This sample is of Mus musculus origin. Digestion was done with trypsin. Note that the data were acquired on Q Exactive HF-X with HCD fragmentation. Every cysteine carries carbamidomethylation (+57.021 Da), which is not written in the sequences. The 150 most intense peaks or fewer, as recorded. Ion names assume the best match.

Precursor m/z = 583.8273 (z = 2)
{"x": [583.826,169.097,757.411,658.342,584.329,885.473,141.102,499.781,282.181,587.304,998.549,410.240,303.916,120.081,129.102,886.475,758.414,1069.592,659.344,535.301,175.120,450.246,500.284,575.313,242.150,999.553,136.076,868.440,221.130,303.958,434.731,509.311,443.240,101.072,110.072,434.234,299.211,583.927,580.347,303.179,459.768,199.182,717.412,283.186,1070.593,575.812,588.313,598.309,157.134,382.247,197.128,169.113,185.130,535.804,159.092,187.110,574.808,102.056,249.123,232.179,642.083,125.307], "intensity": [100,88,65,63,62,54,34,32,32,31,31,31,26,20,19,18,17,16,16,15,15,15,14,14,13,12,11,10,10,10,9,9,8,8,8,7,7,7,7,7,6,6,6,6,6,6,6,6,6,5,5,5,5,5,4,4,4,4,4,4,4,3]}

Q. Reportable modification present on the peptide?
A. No, none to report.

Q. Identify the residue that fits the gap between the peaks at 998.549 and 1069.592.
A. Between the peaks lies a gap of 71.043, matching alanine (A), for which the residue mass is 71.037.

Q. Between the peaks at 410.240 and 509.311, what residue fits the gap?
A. The distance between the peaks is 99.071, which fits the residue mass of valine (V), 99.068.

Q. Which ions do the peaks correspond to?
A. y1 = 175.120 | y2 = 303.179 | y3 = 450.246 | y4 = 587.304 | y5 = 658.342 | y6 = 757.411 | y7 = 885.473 | y7++ = 443.240 | y8 = 998.549 | y8++ = 499.781 | y9 = 1069.592 | y9++ = 535.301 | b2 = 169.097 | b3 = 282.181 | b4 = 410.240 | b5 = 509.311 | b6 = 580.347 | b7 = 717.412 | y7-NH3 = 868.440 | y7-NH3++ = 434.731 | a2 = 141.102 | a4 = 382.247 | precursor-NH3++ = 575.313 | precursor++ = 583.826 | internal-AL-CO = 157.134 | internal-AL = 185.130 | internal-LQ = 242.150 | Imm-Q = 101.072 | Imm-H = 110.072 | Imm-F = 120.081 | b3 13C = 283.186 | y8++ 13C = 500.284 | y9++ 13C = 535.804 | precursor-NH3++ 13C = 575.812 | precursor++ 13C = 584.329 | y4 13C = 588.313 | y5 13C = 659.344 | y6 13C = 758.414 | y7 13C = 886.475 | y8 13C = 999.553 | y9 13C = 1070.593

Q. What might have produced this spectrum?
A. PALQVAHFQR
ID confidence: secure, 99%

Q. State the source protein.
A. Pyrethroid hydrolase Ces2a (Ces2a, Q8QZR3), residues 418 to 427 (other genes whose proteins hold it: 2).

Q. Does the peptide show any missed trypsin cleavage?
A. There are none.